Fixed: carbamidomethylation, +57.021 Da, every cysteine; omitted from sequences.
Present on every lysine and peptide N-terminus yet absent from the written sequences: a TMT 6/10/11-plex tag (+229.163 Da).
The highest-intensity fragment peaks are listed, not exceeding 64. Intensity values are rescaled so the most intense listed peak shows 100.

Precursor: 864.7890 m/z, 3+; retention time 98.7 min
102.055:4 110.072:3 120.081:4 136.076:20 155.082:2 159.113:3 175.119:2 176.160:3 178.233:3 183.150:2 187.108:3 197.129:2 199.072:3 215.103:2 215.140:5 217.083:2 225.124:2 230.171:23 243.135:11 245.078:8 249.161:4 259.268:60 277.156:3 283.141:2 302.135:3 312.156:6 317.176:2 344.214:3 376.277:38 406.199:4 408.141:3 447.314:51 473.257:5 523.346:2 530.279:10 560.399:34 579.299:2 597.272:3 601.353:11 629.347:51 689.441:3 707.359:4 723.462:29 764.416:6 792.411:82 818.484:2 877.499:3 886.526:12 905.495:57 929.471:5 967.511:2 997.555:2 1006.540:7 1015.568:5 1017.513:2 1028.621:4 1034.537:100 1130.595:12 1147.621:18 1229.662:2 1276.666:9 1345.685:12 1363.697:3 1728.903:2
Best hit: NEGVYLELESVDEYYLAK, 99%
Formula: C113[13C]8H184N22[15N]2O38; Precursor mass error: +1.5 ppm; From protein: Inner spore coat protein H (cotH, Q45535); Protein positions: 120-137; Protein's organism: Bacillus subtilis; Residues the ladder does not order: none
Matched peaks: imm. E 102.055, imm. Y 136.076, internal SV-CO 159.113, internal SV 187.108, internal ES-H2O 199.072, internal VD 215.103, internal LE-CO 215.140, internal ES 217.083, internal LE-H2O 225.124, whole tag 230.171, internal LE 243.135, internal DE 245.078, internal YL-CO 249.161, internal YL 277.156, internal SVD 302.135, b1 344.214, y1 376.277, internal YLE 406.199, internal DEY 408.141, y2 447.314, b2 473.257, b3 530.279, y3 560.399, a4 601.353, b4 629.347, y4 723.462, a5 764.416, b5 792.411, a6 877.499, y5 886.526, b6 905.495, y6-H2O 997.555, a7 1006.540, y6 1015.568, b7-NH3 1017.513, b7 1034.537, y7 1130.595, b8 1147.621, y8 1229.662, b9 1276.666, b10-H2O 1345.685, b10 1363.697

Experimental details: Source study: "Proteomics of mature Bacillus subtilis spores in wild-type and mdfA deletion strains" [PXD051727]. Species sampled: Bacillus subtilis PY79. Conditions of this sample: strain: PY79; material: mature spores; extract: high pH reversed-phase peptide fraction; fraction: 3. Digestion enzyme: trypsin. The peptides were measured on Orbitrap Fusion.